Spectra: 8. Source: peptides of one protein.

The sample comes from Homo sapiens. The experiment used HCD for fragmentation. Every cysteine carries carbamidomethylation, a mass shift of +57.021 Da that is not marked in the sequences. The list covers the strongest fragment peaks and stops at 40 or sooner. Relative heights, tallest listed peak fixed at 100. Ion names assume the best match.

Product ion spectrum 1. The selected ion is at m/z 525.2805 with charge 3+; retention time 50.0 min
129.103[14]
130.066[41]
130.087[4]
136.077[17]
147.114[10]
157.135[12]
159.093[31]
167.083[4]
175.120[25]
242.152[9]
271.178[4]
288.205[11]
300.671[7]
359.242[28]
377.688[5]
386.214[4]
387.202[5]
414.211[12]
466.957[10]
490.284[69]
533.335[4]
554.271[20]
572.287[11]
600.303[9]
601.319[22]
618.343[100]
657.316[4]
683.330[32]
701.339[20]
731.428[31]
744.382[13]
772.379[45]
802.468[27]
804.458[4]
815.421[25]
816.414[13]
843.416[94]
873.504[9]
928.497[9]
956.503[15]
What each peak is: 175.120 (y1 +R), 288.205 (y2 +I), 359.242 (y3 +A), 490.284 (y4 +M), 618.343 (y5 +Q), 731.428 (y6 +I), 802.468 (y7 +A), 873.504 (y8 +A), 414.211 (b3 +RQE), 701.339 (b5 +WT), 772.379 (b6 +A), 843.416 (b7 +A), 956.503 (b8 +I), 271.178 (y2-NH3), 601.319 (y5-NH3), 683.330 (b5-H2O), 377.688 (b6-H2O^2), 386.214 (a3), 744.382 (a6), 815.421 (a7), 242.152 (int(IQ)), 159.093 (Imm-W)
Interpretation: RQEWTAAIQMAIR [very high]

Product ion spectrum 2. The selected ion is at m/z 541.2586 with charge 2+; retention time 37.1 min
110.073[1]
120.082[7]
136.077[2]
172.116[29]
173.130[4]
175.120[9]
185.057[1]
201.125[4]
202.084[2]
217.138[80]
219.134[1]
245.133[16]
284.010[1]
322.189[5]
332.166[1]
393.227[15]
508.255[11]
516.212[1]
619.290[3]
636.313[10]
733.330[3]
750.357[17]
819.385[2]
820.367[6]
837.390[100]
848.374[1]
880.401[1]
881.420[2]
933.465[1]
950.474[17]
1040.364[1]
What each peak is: 175.120 (y1 +R), 322.189 (y2 +F), 393.227 (y3 +A), 508.255 (y4 +D), 636.313 (y5 +Q), 750.357 (y6 +N), 837.390 (y7 +S), 950.474 (y8 +L), 245.133 (b2 +ML), 332.166 (b3 +S), 619.290 (y5-NH3), 733.330 (y6-NH3), 819.385 (y7-H2O), 820.367 (y7-NH3), 217.138 (a2), 173.130 (int(LS-CO)), 201.125 (int(LS)), 202.084 (int(SN)), 120.082 (Imm-F)
Interpretation: MLSNQDAFR [very high]

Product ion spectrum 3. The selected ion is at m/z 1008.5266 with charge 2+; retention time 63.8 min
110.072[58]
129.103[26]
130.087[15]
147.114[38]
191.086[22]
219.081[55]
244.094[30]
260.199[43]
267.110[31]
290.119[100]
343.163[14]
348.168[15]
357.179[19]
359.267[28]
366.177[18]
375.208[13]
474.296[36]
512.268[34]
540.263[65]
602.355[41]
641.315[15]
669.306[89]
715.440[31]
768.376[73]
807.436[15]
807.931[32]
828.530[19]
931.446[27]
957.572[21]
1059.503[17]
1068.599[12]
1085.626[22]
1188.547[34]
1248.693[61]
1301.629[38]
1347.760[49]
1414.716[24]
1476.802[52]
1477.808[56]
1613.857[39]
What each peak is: 147.114 (y1 +K), 260.199 (y2 +L), 359.267 (y3 +V), 474.296 (y4 +D), 602.355 (y5 +Q), 715.440 (y6 +I), 828.530 (y7 +L), 957.572 (y8 +E), 1085.626 (y9 +Q), 1248.693 (y10 +Y), 1347.760 (y11 +V), 1476.802 (y12 +E), 1613.857 (y13 +H), 807.436 (y13^2), 219.081 (b2 +SM), 290.119 (b3 +A), 540.263 (b5 +IH), 669.306 (b6 +E), 768.376 (b7 +V), 931.446 (b8 +Y), 1059.503 (b9 +Q), 1188.547 (b10 +E), 1301.629 (b11 +L), 1414.716 (b12 +I), 129.103 (y1-H2O), 130.087 (y1-NH3), 1068.599 (y9-NH3), 191.086 (a2), 512.268 (a5), 641.315 (a6), 244.094 (int(QD)), 267.110 (int(HE)), 343.163 (int(QDV)), 348.168 (int(HEV-H2O)), 357.179 (int(IQD)), 366.177 (int(HEV)), 110.072 (Imm-H), 1477.808 (y12 M+1)
Interpretation: SMAIHEVYQELIQDVLK [very high]

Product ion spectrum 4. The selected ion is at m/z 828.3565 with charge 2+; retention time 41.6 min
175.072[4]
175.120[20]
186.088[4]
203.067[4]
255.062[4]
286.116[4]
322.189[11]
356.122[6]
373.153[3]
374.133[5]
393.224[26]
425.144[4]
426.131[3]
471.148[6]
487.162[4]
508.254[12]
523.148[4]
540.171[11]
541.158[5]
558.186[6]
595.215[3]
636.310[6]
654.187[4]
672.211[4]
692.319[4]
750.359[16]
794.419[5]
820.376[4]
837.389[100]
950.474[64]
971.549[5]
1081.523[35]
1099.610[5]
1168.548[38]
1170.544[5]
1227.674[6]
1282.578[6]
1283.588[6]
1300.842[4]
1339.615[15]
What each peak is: 175.120 (y1 +R), 322.189 (y2 +F), 393.224 (y3 +A), 508.254 (y4 +D), 636.310 (y5 +Q), 750.359 (y6 +N), 837.389 (y7 +S), 950.474 (y8 +L), 1081.523 (y9 +M), 1168.548 (y10 +S), 1339.615 (y12 +GN), 203.067 (b2 +DS), 374.133 (b4 +NG), 356.122 (b4-H2O), 471.148 (b5-NH3), 558.186 (b6-NH3), 175.072 (a2), 286.116 (int(NGN))
Interpretation: DSNGNSMLSNQDAFR [very high]

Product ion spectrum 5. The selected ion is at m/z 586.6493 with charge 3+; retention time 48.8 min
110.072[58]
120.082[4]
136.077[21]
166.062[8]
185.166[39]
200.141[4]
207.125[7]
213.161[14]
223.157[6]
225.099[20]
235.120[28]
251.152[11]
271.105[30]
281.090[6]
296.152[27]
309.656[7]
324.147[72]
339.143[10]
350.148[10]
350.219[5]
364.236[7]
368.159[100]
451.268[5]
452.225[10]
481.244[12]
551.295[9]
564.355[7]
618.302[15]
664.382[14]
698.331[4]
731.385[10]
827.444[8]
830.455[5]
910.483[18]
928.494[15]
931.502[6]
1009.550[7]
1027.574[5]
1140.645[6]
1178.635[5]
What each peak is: 271.105 (y2 +HD), 368.159 (y3 +P), 481.244 (y4 +I), 618.302 (y5 +H), 309.656 (y5^2), 731.385 (y6 +L), 830.455 (y7 +V), 931.502 (y8 +T), 213.161 (b2 +VL), 551.295 (b5 +SHN), 664.382 (b6 +L), 827.444 (b7 +Y), 928.494 (b8 +T), 1140.645 (b10 +VL), 350.148 (y3-H2O), 910.483 (b8-H2O), 1009.550 (b9-H2O), 185.166 (a2), 207.125 (int(PH-CO)), 223.157 (int(LH-CO)), 225.099 (int(SH)), 235.120 (int(PH)), 251.152 (int(LH)), 339.143 (int(SHN)), 350.219 (int(VLH)), 364.236 (int(LHI)), 451.268 (int(TVLH)), 452.225 (int(LSHN)), 110.072 (Imm-H), 136.077 (Imm-Y)
Interpretation: VLSHNLYTVLHIPHD [very high]

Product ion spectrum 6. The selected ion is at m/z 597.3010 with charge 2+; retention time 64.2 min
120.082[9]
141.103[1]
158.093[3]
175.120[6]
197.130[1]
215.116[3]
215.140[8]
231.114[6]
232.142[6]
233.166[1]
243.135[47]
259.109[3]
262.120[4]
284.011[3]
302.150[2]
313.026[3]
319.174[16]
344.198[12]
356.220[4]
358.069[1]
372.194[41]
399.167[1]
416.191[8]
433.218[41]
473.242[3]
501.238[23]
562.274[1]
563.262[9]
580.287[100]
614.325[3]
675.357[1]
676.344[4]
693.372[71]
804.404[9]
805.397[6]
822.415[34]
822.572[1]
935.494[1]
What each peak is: 175.120 (y1 +R), 232.142 (y2 +G), 319.174 (y3 +S), 433.218 (y4 +N), 580.287 (y5 +F), 693.372 (y6 +L), 822.415 (y7 +E), 935.494 (y8 +L), 259.109 (b2 +(pyro)-QF), 372.194 (b3 +L), 501.238 (b4 +E), 614.325 (b5 +L), 158.093 (y1-NH3), 215.116 (y2-NH3), 302.150 (y3-NH3), 416.191 (y4-NH3), 562.274 (y5-H2O), 563.262 (y5-NH3), 675.357 (y6-H2O), 676.344 (y6-NH3), 804.404 (y7-H2O), 231.114 (a2), 344.198 (a3), 473.242 (a4), 215.140 (int(LE-CO)), 243.135 (int(LE)), 262.120 (int(FN)), 356.220 (int(LEL)), 120.082 (Imm-F)
Interpretation: (pyro)-QFLELFNSGR [very high]

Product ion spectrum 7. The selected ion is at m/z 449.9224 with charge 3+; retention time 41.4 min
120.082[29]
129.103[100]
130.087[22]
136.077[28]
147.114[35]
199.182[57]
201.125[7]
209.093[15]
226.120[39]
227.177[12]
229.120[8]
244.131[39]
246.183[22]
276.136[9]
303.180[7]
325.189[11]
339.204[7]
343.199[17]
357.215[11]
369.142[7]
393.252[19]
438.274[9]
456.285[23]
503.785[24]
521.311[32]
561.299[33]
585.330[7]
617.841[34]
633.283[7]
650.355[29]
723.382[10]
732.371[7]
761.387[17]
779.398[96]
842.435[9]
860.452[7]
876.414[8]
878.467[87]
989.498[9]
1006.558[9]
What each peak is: 147.114 (y1 +K), 246.183 (y2 +V), 393.252 (y3 +F), 521.311 (y5 +GA), 650.355 (y6 +E), 779.398 (y7 +E), 878.467 (y8 +V), 1006.558 (y9 +K), 503.785 (y9^2), 561.299 (y10^2 +D), 617.841 (y11^2 +L), 227.177 (b2 +IL), 129.103 (y1-H2O), 130.087 (y1-NH3), 761.387 (y7-H2O), 860.452 (y8-H2O), 199.182 (a2), 201.125 (int(LD-CO)), 229.120 (int(LD)), 244.131 (int(DK)), 276.136 (int(GAF)), 343.199 (int(DKV)), 357.215 (int(LDK)), 456.285 (int(LDKV)), 120.082 (Imm-F)
Interpretation: ILDKVEEGAFVK [very high]

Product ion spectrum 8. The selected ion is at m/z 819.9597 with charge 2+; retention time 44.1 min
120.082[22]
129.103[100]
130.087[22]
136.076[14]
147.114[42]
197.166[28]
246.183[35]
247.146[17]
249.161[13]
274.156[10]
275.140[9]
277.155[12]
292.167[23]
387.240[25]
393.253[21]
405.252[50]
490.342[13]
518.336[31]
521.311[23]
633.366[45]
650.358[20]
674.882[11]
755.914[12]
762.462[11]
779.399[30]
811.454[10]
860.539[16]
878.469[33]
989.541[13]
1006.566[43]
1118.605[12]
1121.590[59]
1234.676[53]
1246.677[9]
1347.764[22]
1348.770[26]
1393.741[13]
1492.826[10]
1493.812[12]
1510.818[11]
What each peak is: 147.114 (y1 +K), 246.183 (y2 +V), 393.253 (y3 +F), 521.311 (y5 +GA), 650.358 (y6 +E), 779.399 (y7 +E), 878.469 (y8 +V), 1006.566 (y9 +K), 1121.590 (y10 +D), 1234.676 (y11 +L), 1347.764 (y12 +I), 1510.818 (y13 +Y), 755.914 (y13^2), 292.167 (b2 +KY), 405.252 (b3 +I), 518.336 (b4 +L), 633.366 (b5 +D), 860.539 (b7 +KV), 1118.605 (b9 +EE), 1246.677 (b11 +GA), 1393.741 (b12 +F), 1492.826 (b13 +V), 129.103 (y1-H2O), 130.087 (y1-NH3), 989.541 (y9-NH3), 1493.812 (y13-NH3), 274.156 (b2-H2O), 275.140 (b2-NH3), 387.240 (b3-H2O), 490.342 (a4), 811.454 (prec-NH3^2), 247.146 (int(FV)), 249.161 (int(YI-CO)), 277.155 (int(YI)), 120.082 (Imm-F), 136.076 (Imm-Y), 1348.770 (y12 M+1)
Interpretation: KYILDKVEEGAFVK [very high]

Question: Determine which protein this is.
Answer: Differentially expressed in FDCP 6 homolog (DEF6, Q9H4E7).

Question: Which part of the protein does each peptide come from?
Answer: VLSHNLYTVLHIPHD (33-47), KYILDKVEEGAFVK (74-87), ILDKVEEGAFVK (76-87), DSNGNSMLSNQDAFR (106-120), MLSNQDAFR (112-120), QFLELFNSGR (183-192), SMAIHEVYQELIQDVLK (203-219), RQEWTAAIQMAIR (300-312).

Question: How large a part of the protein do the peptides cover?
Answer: They cover 84 of 631 residues (13%).